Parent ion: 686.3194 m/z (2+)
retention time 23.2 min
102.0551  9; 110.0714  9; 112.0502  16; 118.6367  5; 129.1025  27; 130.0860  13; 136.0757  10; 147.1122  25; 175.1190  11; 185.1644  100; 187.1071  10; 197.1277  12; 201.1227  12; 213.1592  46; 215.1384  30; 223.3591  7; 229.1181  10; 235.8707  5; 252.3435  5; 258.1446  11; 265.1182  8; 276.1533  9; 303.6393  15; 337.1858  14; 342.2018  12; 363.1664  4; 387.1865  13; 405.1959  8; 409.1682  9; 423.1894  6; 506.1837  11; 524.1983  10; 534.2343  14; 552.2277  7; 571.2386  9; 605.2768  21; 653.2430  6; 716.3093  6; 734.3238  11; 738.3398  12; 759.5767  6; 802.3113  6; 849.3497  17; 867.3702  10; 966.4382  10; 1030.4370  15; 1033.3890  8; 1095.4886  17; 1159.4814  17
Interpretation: IVEYEK(cm)EM(ox)EK
P(correct): 75%
Peak assignments:
102.0551  9 [immonium E]; 110.0714  9 [?]; 112.0502  16 [?]; 118.6367  5 [?]; 129.1025  27 [y1-H2O]; 130.0860  13 [y1-NH3]; 136.0757  10 [immonium Y]; 147.1122  25 [y1]; 175.1190  11 [?]; 185.1644  100 [a2]; 187.1071  10 [?]; 197.1277  12 [?]; 201.1227  12 [int. VE-CO]; 213.1592  46 [b2]; 215.1384  30 [?]; 223.3591  7 [?]; 229.1181  10 [int. VE]; 235.8707  5 [?]; 252.3435  5 [?]; 258.1446  11 [y2-H2O]; 265.1182  8 [?]; 276.1533  9 [y2]; 303.6393  15 [?]; 337.1858  14 [?]; 342.2018  12 [b3]; 363.1664  4 [?]; 387.1865  13 [?]; 405.1959  8 [?]; 409.1682  9 [?]; 423.1894  6 [y3]; 506.1837  11 [?]; 524.1983  10 [?]; 534.2343  14 [?]; 552.2277  7 [y4]; 571.2386  9 [y8-H2O²⁺]; 605.2768  21 [?]; 653.2430  6 [?]; 716.3093  6 [?]; 734.3238  11 [?]; 738.3398  12 [y5]; 759.5767  6 [?]; 802.3113  6 [?]; 849.3497  17 [?]; 867.3702  10 [y6]; 966.4382  10 [y7-CH4SO]; 1030.4370  15 [y7]; 1033.3890  8 [?]; 1095.4886  17 [?]; 1159.4814  17 [y8]

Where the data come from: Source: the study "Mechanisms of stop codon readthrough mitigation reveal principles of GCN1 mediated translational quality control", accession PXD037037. Species listed for the study: Caenorhabditis elegans and Homo sapiens. Protein cleavage by trypsin. Data were collected with HCD fragmentation on Q Exactive HF.